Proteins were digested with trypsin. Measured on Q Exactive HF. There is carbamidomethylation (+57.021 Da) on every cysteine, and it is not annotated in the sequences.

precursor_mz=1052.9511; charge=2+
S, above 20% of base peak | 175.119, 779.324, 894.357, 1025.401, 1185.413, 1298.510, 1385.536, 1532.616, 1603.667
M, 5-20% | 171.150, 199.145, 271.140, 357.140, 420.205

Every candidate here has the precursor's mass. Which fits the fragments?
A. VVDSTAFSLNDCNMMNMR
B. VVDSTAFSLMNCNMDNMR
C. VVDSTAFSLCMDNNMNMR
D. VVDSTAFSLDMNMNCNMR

C, peptide VVDSTAFSLCMDNNMNMR.

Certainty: 0.99
Peak labels: 171.150 is a2, 175.119 is y1, 199.145 is b2, 420.205 is y3, 779.324 is y6, 894.357 is y7, 1025.401 is y8, 1185.413 is y9, 1298.510 is y10, 1385.536 is y11, 1532.616 is y12, 1603.667 is y13